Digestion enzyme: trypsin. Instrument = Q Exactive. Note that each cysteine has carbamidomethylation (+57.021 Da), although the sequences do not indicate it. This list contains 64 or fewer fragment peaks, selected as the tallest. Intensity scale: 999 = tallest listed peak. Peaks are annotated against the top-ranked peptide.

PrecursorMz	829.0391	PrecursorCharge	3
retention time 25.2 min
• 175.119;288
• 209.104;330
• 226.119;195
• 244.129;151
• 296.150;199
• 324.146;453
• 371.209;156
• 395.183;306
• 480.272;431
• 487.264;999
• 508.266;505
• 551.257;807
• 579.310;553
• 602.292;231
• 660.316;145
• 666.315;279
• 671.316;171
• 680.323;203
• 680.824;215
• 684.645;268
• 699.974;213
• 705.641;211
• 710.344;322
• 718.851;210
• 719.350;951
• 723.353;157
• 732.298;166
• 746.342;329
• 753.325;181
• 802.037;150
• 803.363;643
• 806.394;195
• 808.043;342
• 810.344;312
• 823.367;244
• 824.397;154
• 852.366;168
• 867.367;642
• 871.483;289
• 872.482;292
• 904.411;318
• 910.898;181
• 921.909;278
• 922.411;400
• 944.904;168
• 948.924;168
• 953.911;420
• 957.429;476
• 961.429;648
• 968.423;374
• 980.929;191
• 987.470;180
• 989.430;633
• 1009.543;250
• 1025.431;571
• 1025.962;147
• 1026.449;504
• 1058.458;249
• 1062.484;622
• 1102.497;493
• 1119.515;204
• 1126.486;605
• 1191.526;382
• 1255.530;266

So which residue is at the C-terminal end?
Arginine (R).

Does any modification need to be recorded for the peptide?
Yes, the peptide carries deamidation on N19 and oxidation on M23.

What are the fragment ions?
175.12 is y1 +R, 551.26 is y5, 753.33 is y7 +SN(deam), 810.34 is y8 +G, 867.37 is y9 +G, 968.42 is y10 +T, 1025.43 is y11 +G, 1126.49 is y12 +T, 1255.53 is y13 +E, 953.91 is y19++, 989.43 is y20++ +A, 705.64 is y21+++ +H, 371.21 is b3 +LAW, 508.27 is b4 +H, 579.31 is b5 +A, 723.35 is b7 +SG, 824.40 is b8 +T, 987.47 is b9 +Y, 1102.50 is b10 +D, 680.32 is b12++ +KE, 487.26 is y5-CH4SO, 602.29 is y6-CH4SO, 746.34 is y8-CH4SO, 803.36 is y9-CH4SO, 904.41 is y10-CH4SO, 1062.48 is y12-CH4SO, 1191.53 is y13-CH4SO, 921.91 is y19-CH4SO++, 944.90 is y19-H2O++, 957.43 is y20-CH4SO++, 980.93 is y20-NH3++, 806.39 is b8-H2O, 671.32 is b12-H2O++, 480.27 is a4, 823.37 is precursor-NH3+++, 395.18 is AWH internal, 680.82 is b12++ isotope, 922.41 is y19-CH4SO++ isotope

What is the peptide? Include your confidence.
{"LAWHASGTYDKETGTGGSN(deam)GATM(ox)R": "98%"}